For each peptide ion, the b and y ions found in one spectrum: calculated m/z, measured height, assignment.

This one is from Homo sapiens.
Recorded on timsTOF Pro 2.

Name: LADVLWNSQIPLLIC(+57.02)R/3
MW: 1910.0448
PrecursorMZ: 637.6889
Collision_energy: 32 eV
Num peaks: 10
399.224 49 b4
512.308 71 b5
561.318 44 y4
674.402 39 y5
698.387 66 b6
756.921 16 y12^2
771.455 100 y6
812.430 45 b7
884.539 35 y7
899.462 53 b8

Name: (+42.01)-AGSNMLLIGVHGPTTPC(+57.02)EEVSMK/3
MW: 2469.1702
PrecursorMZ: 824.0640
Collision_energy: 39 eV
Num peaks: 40
278.153 22 y2
365.185 44 y3
372.151 25 b4
464.254 33 y4
490.215 42 y8^2
568.300 35 b11^2
593.296 22 y5
596.811 48 b12^2
639.789 27 y11^2
645.337 33 b13^2
668.300 37 y12^2
722.339 19 y6
729.360 21 b7
736.829 58 y13^2
746.385 37 b15^2
786.363 33 y14^2
814.874 100 y15^2
842.444 15 b8
871.416 35 y16^2
882.370 17 y7
899.466 8 b9
927.958 44 y17^2
939.448 19 b18^2
979.422 26 y8
984.500 74 y18^2
998.534 28 b10
1003.969 41 b19^2
1050.020 25 y19^2
1053.503 19 b20^2
1080.470 22 y9
1097.019 16 b21^2
1107.042 33 y20^2
1135.593 14 b11
1150.558 35 y21^2
1179.068 19 y22^2
1181.518 23 y10
1278.570 28 y11
1335.592 46 y12
1390.715 13 b14
1472.651 3 y13

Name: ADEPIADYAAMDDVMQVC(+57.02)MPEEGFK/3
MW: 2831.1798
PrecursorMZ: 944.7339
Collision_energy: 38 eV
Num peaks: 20
480.245 56 y4
499.210 65 y8^2
597.288 44 b6
612.773 98 y10^2
678.293 57 y11^2
706.341 54 y6
712.315 54 b7
837.381 57 y7
875.378 46 b8
908.375 51 y15^2
943.893 100 y16^2
946.415 50 b9
997.412 37 y8
1017.452 29 b10
1096.480 98 y9
1148.493 13 b11
1153.975 51 y20^2
1224.539 32 y10
1259.044 26 y22^2
1378.547 19 b13

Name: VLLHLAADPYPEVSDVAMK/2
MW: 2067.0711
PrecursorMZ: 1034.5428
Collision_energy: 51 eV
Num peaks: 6
647.424 81 b6
650.318 100 y6
718.461 46 b7
833.488 53 b8
1235.598 37 y11
1421.662 32 y13

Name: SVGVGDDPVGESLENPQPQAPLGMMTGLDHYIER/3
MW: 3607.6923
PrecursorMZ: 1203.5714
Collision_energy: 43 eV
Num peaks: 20
343.198 67 b4
501.754 46 y8^2
630.273 55 b7
816.897 31 y14^2
826.394 28 b9
832.395 31 y6
852.416 100 y15^2
883.416 30 b10
964.971 75 y17^2
1012.458 39 b11
1029.001 53 y18^2
1077.527 95 y19^2
1134.549 45 y20^2
1199.070 59 y21^2
1212.574 53 b13
1341.617 45 b14
1392.160 53 y25^2
1422.650 6 y12
1490.221 44 y27^2
1633.758 5 y30^2

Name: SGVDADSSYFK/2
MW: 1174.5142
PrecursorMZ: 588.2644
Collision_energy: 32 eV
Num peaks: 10
294.181 73 y2
359.156 85 b4
457.245 50 y3
545.220 76 b6
631.309 74 y5
632.252 72 b7
746.336 98 y6
817.373 100 y7
932.400 82 y8
1031.468 46 y9

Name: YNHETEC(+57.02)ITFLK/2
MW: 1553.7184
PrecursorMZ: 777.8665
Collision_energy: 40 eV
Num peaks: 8
415.172 100 b3
508.313 38 y4
544.215 41 b4
621.397 71 y5
934.336 11 b7
1011.518 43 y8
1140.561 32 y9
1277.620 44 y10

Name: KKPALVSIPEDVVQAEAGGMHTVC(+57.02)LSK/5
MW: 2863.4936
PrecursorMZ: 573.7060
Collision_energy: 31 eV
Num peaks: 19
507.260 5 y4
538.371 50 b5
580.781 100 y11^2
589.843 85 b11^2
606.328 51 y5
637.440 41 b6
639.377 94 b12^2
645.302 60 y12^2
680.821 69 y13^2
724.472 83 b7
744.850 74 y14^2
837.556 48 b8
844.435 12 y7
901.432 47 y17^2
1089.518 28 y10
1160.555 35 y11
1179.628 30 b23^2
1277.746 22 b12
1360.635 26 y13

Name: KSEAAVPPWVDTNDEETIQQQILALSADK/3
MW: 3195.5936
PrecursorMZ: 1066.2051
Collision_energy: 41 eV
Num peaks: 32
420.209 41 y4
487.251 28 b5
533.290 31 b10^2
533.293 20 y5
586.320 100 b6
604.330 25 y6
607.841 6 y11^2
664.383 49 y12^2
683.372 14 b7
698.349 16 b13^2
714.906 32 y13^2
717.414 47 y7
755.862 32 b14^2
820.384 19 b15^2
830.498 10 y8
884.905 34 b16^2
935.429 26 b17^2
958.557 25 y9
966.504 25 b9
991.971 10 b18^2
1056.000 26 b19^2
1065.573 20 b10
1066.521 22 y19^2
1086.615 15 y10
1120.029 24 b20^2
1209.095 5 y21^2
1214.674 45 y11
1257.622 33 y22^2
1281.647 9 b12
1297.143 30 b23^2
1306.148 9 y23^2
1332.661 34 b24^2

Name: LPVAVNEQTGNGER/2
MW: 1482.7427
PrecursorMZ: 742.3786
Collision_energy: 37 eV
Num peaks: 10
381.250 38 b4
480.318 79 b5
532.247 62 y5
633.295 48 y6
761.354 100 y7
890.396 73 y8
1004.439 73 y9
1103.508 33 y10
1174.545 47 y11
1273.613 28 y12